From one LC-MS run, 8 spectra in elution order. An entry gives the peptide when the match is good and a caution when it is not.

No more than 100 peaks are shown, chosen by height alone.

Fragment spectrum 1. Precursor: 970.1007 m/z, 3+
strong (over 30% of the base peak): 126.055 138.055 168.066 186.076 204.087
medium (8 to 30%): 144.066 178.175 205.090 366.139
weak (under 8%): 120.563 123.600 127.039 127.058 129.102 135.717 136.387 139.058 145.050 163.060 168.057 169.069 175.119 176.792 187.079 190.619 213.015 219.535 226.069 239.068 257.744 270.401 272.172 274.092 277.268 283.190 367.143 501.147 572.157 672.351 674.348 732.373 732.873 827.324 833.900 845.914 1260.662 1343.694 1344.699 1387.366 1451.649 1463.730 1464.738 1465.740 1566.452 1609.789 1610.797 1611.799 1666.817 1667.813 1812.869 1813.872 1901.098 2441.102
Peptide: KKSN(+1647.61)ESVSEPR, fairly high, 90%
Ion assignments: 204.09 = HexNAc, 138.06 = HexNAc fragment, 186.08 = HexNAc-H2O, 168.07 = HexNAc-2H2O, 144.07 = HexNAc fragment, 366.14 = HexHexNAc, 205.09 = HexNAc isotope, 1610.80 = Y1+Fuc isotope, 1463.73 = Y1, 1609.79 = Y1+Fuc, 139.06 = HexNAc fragment isotope, 1666.82 = Y2, 1464.74 = Y1 isotope, 187.08 = HexNAc-H2O isotope, 732.37 = Y1++, 1813.87 = Y2+Fuc isotope, 1465.74 = Y1 2nd isotope, 169.07 = HexNAc-2H2O isotope, 732.87 = Y1++ isotope, 1611.80 = Y1+Fuc 2nd isotope, 1667.81 = Y2 isotope, 367.14 = HexHexNAc isotope, 272.17 = y(2), 1260.66 = Y0, 1812.87 = Y2+Fuc, 674.35 = b(6), 175.12 = y(1), 833.90 = Y2++, 129.10 = b(2)++

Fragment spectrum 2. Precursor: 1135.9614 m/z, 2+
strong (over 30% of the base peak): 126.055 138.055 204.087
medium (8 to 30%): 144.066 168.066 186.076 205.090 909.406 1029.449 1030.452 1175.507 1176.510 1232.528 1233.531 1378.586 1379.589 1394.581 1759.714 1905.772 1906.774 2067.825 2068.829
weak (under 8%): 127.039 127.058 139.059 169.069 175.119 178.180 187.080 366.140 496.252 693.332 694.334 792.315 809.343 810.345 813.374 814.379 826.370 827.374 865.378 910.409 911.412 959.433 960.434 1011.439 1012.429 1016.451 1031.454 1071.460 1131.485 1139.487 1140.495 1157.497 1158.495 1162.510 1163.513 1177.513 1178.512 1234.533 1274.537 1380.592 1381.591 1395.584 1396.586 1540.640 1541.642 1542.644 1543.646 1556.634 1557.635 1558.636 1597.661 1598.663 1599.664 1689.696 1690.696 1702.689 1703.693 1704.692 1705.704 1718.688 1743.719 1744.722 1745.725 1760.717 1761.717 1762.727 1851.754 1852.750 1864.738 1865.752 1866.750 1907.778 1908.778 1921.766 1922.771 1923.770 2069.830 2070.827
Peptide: TDN(+1444.53)GTYR, fairly high, 90%
Ion assignments: 204.09 = HexNAc, 138.06 = HexNAc fragment, 186.08 = HexNAc-H2O, 1029.45 = Y1, 1175.51 = Y1+Fuc, 168.07 = HexNAc-2H2O, 1378.59 = Y2+Fuc, 1232.53 = Y2, 1176.51 = Y1+Fuc isotope, 1379.59 = Y2+Fuc isotope, 1030.45 = Y1 isotope, 1233.53 = Y2 isotope, 144.07 = HexNAc fragment, 205.09 = HexNAc isotope, 1394.58 = Y3, 1395.58 = Y3 isotope, 1380.59 = Y2+Fuc 2nd isotope, 366.14 = HexHexNAc, 1177.51 = Y1+Fuc 2nd isotope, 139.06 = HexNAc fragment isotope, 1234.53 = Y2 2nd isotope, 826.37 = Y0, 1031.45 = Y1 2nd isotope, 1556.63 = Y4, 175.12 = y(1), 1557.64 = Y4 isotope, 187.08 = HexNAc-H2O isotope, 1396.59 = Y3 2nd isotope, 169.07 = HexNAc-2H2O isotope, 1381.59 = Y2+Fuc 3rd isotope, 1718.69 = Y5, 827.37 = Y0 isotope, 1178.51 = Y1+Fuc 3rd isotope, 496.25 = y(4), 1558.64 = Y4 2nd isotope

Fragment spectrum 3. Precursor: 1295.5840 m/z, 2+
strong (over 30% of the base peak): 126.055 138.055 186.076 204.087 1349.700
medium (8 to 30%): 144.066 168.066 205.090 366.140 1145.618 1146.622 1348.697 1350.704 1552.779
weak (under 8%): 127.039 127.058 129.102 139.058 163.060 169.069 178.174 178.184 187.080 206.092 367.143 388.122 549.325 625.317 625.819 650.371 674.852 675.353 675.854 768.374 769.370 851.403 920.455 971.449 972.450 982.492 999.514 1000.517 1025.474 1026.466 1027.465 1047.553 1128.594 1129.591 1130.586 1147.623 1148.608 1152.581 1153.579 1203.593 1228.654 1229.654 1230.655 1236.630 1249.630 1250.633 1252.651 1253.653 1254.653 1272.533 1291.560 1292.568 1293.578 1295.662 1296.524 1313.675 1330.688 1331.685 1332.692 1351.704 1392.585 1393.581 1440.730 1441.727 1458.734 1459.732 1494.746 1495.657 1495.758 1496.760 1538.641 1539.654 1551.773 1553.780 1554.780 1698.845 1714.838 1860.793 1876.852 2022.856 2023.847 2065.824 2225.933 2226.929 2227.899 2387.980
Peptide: VPGN(+1444.53)QTSTTLK, fairly high, 90%
Ion assignments: 204.09 = HexNAc, 138.06 = HexNAc fragment, 1349.70 = Y1 isotope, 186.08 = HexNAc-H2O, 168.07 = HexNAc-2H2O, 1348.70 = Y1, 1350.70 = Y1 2nd isotope, 1146.62 = Y0 isotope, 1145.62 = Y0, 205.09 = HexNAc isotope, 144.07 = HexNAc fragment, 1552.78 = Y2 isotope, 366.14 = HexHexNAc, 139.06 = HexNAc fragment isotope, 1551.77 = Y2, 1147.62 = Y0 2nd isotope, 1553.78 = Y2 2nd isotope, 1351.70 = Y1 3rd isotope, 187.08 = HexNAc-H2O isotope, 169.07 = HexNAc-2H2O isotope, 1495.76 = Y1+Fuc isotope, 674.85 = Y1++, 1494.75 = Y1+Fuc, 999.51 = b(10), 650.37 = y(6), 206.09 = HexNAc 2nd isotope, 1000.52 = b(10) isotope, 367.14 = HexHexNAc isotope, 1554.78 = Y2 3rd isotope, 129.10 = y(1)-H2O, 1496.76 = Y1+Fuc 2nd isotope, 982.49 = b(10)-NH3, 549.33 = y(5)

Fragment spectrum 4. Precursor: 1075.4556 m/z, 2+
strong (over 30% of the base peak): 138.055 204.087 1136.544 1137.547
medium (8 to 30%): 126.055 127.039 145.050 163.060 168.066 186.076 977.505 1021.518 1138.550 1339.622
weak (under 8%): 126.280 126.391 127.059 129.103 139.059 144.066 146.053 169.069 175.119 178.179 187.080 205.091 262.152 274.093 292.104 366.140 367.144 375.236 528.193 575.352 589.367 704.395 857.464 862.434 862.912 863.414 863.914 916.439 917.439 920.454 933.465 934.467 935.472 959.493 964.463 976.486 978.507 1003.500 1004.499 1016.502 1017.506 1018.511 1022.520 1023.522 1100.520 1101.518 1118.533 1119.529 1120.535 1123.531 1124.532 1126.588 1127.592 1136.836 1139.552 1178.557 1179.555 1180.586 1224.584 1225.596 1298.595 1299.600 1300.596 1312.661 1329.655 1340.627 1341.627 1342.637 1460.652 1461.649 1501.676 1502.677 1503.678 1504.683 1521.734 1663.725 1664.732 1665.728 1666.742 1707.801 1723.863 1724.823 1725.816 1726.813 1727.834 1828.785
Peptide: DNESLISR plus an N-glycan near 1216 Da; its composition is open, fairly high, 90%
Ion assignments: 1136.54 = Y1, 204.09 = HexNAc, 1137.55 = Y1 isotope, 138.06 = HexNAc fragment, 168.07 = HexNAc-2H2O, 186.08 = HexNAc-H2O, 1138.55 = Y1 2nd isotope, 1339.62 = Y2, 1340.63 = Y2 isotope, 366.14 = HexHexNAc, 933.47 = Y0, 205.09 = HexNAc isotope, 144.07 = HexNAc fragment, 139.06 = HexNAc fragment isotope, 1139.55 = Y1 3rd isotope, 1342.64 = Y2 3rd isotope, 1501.68 = Y3, 1663.73 = Y4, 934.47 = Y0 isotope, 1341.63 = Y2 2nd isotope, 1502.68 = Y3 isotope, 1664.73 = Y4 isotope, 175.12 = y(1), 575.35 = y(5), 1666.74 = Y4 3rd isotope, 169.07 = HexNAc-2H2O isotope, 1504.68 = Y3 3rd isotope, 187.08 = HexNAc-H2O isotope, 1665.73 = Y4 2nd isotope, 1503.68 = Y3 2nd isotope, 528.19 = Hex2HexNAc, 367.14 = HexHexNAc isotope, 935.47 = Y0 2nd isotope

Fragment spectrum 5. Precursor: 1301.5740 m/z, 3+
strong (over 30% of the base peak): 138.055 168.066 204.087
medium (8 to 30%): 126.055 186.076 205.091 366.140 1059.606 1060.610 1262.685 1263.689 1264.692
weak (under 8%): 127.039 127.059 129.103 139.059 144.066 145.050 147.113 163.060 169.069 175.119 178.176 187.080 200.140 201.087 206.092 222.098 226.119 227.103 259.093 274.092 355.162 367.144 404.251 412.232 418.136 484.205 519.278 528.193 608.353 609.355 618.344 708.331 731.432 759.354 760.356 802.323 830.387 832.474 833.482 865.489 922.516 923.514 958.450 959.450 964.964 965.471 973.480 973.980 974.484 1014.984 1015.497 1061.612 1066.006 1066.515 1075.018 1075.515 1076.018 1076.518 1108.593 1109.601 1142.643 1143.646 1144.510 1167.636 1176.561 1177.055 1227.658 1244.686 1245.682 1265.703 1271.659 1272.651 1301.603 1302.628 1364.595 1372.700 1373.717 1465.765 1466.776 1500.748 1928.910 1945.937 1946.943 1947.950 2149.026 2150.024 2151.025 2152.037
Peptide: TNETQTYWGGSLPVHQK, glycosylated (about 1956 Da of glycan, composition uncertain), taking the precursor as the M+1 isotope peak, fairly high, 90%
Ion assignments: 204.09 = HexNAc, 138.06 = HexNAc fragment, 168.07 = HexNAc-2H2O, 186.08 = HexNAc-H2O, 366.14 = HexHexNAc, 205.09 = HexNAc isotope, 144.07 = HexNAc fragment, 608.35 = y(5), 139.06 = HexNAc fragment isotope, 1075.52 = Y1++ isotope, 2150.02 = Y1 isotope, 2149.03 = Y1, 922.52 = y(9), 367.14 = HexHexNAc isotope, 1108.59 = y(10), 1075.02 = Y1++, 129.10 = y(1)-H2O, 1076.02 = Y1++ 2nd isotope, 2151.03 = Y1 2nd isotope, 973.98 = Y0++ isotope, 169.07 = HexNAc-2H2O isotope, 187.08 = HexNAc-H2O isotope, 1109.60 = y(10) isotope, 1946.94 = Y0 isotope, 1372.70 = y(12), 973.48 = Y0++, 1945.94 = Y0, 1271.66 = y(11), 923.51 = y(9) isotope, 528.19 = Hex2HexNAc, 1177.06 = Y2++ isotope, 412.23 = y(3), 609.36 = y(5) isotope, 974.48 = Y0++ 2nd isotope, 1272.65 = y(11) isotope, 1176.56 = Y2++, 1076.52 = Y1++ 3rd isotope, 206.09 = HexNAc 2nd isotope, 2152.04 = Y1 3rd isotope, 1947.95 = Y0 2nd isotope, 147.11 = y(1), 865.49 = y(8)

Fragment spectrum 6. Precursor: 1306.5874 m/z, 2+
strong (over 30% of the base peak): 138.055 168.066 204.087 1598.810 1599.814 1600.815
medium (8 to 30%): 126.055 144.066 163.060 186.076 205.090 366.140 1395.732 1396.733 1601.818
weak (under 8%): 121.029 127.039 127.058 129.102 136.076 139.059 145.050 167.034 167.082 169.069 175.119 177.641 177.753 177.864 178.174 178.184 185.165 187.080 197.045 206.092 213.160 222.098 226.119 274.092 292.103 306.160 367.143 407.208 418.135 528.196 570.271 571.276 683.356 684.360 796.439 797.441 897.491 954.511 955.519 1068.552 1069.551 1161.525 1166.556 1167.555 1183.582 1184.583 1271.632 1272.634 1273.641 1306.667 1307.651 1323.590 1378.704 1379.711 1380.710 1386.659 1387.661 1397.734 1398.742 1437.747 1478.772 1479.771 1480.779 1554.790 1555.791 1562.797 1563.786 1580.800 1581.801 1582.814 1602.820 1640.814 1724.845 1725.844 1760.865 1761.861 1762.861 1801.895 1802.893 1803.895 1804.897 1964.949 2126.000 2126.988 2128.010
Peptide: LVDNGTLLYTMR plus an N-glycan near 1216 Da; its composition is open, fairly high, 90%
Ion assignments: 204.09 = HexNAc, 138.06 = HexNAc fragment, 1598.81 = Y1, 1599.81 = Y1 isotope, 168.07 = HexNAc-2H2O, 1600.82 = Y1 2nd isotope, 186.08 = HexNAc-H2O, 366.14 = HexHexNAc, 1395.73 = Y0, 1396.73 = Y0 isotope, 1601.82 = Y1 3rd isotope, 144.07 = HexNAc fragment, 205.09 = HexNAc isotope, 139.06 = HexNAc fragment isotope, 570.27 = y(4), 1397.73 = Y0 2nd isotope, 175.12 = y(1), 1802.89 = Y2 isotope, 1801.90 = Y2, 169.07 = HexNAc-2H2O isotope, 683.36 = y(5), 796.44 = y(6), 1183.58 = y(10), 185.17 = a(2), 954.51 = y(8), 407.21 = y(3), 187.08 = HexNAc-H2O isotope, 1803.90 = Y2 2nd isotope, 1184.58 = y(10) isotope, 367.14 = HexHexNAc isotope, 897.49 = y(7), 1068.55 = y(9), 528.20 = Hex2HexNAc, 2126.99 = Y4 isotope, 1166.56 = y(10)-NH3, 955.52 = y(8) isotope, 2126.00 = Y4, 136.08 = immonium Y, 213.16 = b(2), 684.36 = y(5) isotope, 1398.74 = Y0 3rd isotope, 797.44 = y(6) isotope, 306.16 = y(2), 571.28 = y(4) isotope, 206.09 = HexNAc 2nd isotope, 1804.90 = Y2 3rd isotope, 1069.55 = y(9) isotope, 1167.56 = y(10)-NH3 isotope

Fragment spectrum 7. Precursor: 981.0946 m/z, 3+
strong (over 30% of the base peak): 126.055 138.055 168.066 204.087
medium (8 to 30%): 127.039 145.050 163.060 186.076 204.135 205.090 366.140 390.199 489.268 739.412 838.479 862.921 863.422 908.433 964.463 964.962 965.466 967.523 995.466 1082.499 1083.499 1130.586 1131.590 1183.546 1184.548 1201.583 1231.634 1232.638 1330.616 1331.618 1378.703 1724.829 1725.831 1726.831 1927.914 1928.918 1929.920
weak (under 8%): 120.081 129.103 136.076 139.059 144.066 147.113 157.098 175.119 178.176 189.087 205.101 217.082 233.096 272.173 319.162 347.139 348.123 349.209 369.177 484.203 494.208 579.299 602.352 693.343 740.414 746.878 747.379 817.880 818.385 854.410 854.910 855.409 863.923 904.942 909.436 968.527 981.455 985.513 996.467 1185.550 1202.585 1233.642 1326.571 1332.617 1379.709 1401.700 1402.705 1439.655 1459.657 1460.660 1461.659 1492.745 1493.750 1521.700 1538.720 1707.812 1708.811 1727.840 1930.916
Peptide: TMN(+1216.42)FTYEVHLVADGK, fairly high, 90%
Ion assignments: 204.09 = HexNAc, 138.06 = HexNAc fragment, 168.07 = HexNAc-2H2O, 186.08 = HexNAc-H2O, 1724.83 = Y0, 1725.83 = Y0 isotope, 1927.91 = Y1, 739.41 = y(7), 1928.92 = Y1 isotope, 1231.63 = y(11), 964.96 = Y1++ isotope, 1130.59 = y(10), 862.92 = Y0++, 863.42 = Y0++ isotope, 390.20 = y(4), 366.14 = HexHexNAc, 204.14 = y(2), 964.46 = Y1++, 1232.64 = y(11) isotope, 1726.83 = Y0 2nd isotope, 1929.92 = Y1 2nd isotope, 967.52 = y(9), 1378.70 = y(12), 965.47 = Y1++ 2nd isotope, 205.09 = HexNAc isotope, 489.27 = y(5), 1131.59 = y(10) isotope, 838.48 = y(8), 205.10 = a(2), 139.06 = HexNAc fragment isotope, 144.07 = HexNAc fragment, 602.35 = y(6), 740.41 = y(7) isotope, 863.92 = Y0++ 2nd isotope, 136.08 = immonium Y, 129.10 = y(1)-H2O, 1379.71 = y(12) isotope, 319.16 = y(3), 1492.75 = y(13), 1930.92 = Y1 3rd isotope, 347.14 = b(3), 120.08 = immonium F, 494.21 = b(4), 233.10 = b(2), 746.88 = y(13)++, 747.38 = y(13)++ isotope, 968.53 = y(9) isotope, 1727.84 = Y0 3rd isotope, 1233.64 = y(11) 2nd isotope, 1493.75 = y(13) isotope, 147.11 = y(1), 1521.70 = b(13)

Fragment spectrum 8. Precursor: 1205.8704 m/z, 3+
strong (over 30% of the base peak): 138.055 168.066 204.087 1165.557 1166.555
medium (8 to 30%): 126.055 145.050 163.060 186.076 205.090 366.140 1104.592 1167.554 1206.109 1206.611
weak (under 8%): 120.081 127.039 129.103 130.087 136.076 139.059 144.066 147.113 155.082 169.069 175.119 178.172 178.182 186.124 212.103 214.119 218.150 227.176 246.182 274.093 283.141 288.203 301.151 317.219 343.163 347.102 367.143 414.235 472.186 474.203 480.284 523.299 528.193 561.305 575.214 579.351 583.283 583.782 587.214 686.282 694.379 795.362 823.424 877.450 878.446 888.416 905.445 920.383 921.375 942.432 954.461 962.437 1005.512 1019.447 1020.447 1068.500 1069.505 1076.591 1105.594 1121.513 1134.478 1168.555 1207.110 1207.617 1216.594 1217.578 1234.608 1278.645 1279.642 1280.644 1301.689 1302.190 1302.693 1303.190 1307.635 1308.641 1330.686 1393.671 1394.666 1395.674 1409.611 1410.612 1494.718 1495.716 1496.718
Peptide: none found

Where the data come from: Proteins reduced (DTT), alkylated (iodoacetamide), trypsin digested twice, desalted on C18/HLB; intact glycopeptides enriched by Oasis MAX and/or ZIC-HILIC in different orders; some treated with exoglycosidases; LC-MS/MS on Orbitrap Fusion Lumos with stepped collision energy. Recorded for this sample: organism: Mus musculus; material: brain; treatment: untreated; extract: MAX glycopeptide enrichment. Cleavage enzyme: trypsin. Fragmentation was carried out by HCD, with Orbitrap Fusion Lumos as the instrument.